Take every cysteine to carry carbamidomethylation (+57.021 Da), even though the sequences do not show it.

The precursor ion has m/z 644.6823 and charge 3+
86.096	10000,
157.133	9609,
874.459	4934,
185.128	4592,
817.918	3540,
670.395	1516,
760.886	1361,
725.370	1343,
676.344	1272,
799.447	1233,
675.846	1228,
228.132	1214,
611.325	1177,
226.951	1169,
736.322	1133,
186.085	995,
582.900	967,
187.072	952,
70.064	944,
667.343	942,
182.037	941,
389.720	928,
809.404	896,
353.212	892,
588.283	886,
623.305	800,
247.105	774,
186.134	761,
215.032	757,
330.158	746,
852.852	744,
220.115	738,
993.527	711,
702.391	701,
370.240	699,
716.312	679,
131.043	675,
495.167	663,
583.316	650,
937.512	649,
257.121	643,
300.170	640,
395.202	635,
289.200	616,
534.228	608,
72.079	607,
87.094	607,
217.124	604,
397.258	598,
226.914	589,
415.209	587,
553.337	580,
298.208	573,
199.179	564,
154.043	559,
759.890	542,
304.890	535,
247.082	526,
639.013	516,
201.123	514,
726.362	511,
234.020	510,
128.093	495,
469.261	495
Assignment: AILNAVEDLGHEPVWLR
P(correct): 0.99
Other contenders: none
Modified residues: none
Chemical formula: C88H138N24O25
Cleavages seen: 9 of 16
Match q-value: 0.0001
Measured neutral mass: 1931.025 Da
Assigned peaks: imm P = 70.064; imm V = 72.079; imm L/I = 86.096; a(2) = 157.133; b(2) = 185.128; int LN = 228.132; b(3) = 298.208; int WL = 300.170; y(10)++ = 611.325; b(12)-NH3++ = 623.305; p-NH3+++ = 639.013; y(11)-NH3++ = 667.343; y(5) = 670.395; y(11)++ = 675.846; y(11)++ 13C = 676.344; y(12)++ = 725.370; y(13)++ = 760.886; y(6) = 799.447; b(8)-NH3 = 809.404; y(14)++ = 817.918; y(15)++ = 874.459; y(8) = 993.527

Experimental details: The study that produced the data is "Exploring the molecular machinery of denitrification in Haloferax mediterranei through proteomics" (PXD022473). The sample material stems from Haloferax mediterranei ATCC 33500. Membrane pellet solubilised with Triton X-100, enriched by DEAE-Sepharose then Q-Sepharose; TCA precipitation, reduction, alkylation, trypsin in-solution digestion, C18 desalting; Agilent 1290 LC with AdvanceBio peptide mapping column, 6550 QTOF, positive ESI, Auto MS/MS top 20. The sample: strain: R-4 (ATCC 33500); material: membrane fraction (detergent micelles); genotype: wild type; treatment: anaerobic with 50 mM nitrate (denitrifying); time: 6 days anaerobic incubation; medium: 20% salt water with 0.5% yeast extract; extract: Triton X-100 solubilised membrane proteins; method: reversed-phase peptide LC, positive ESI QTOF, Auto MS/MS. Digestion of the proteins employed trypsin. For these spectra the fragmentation method was CID.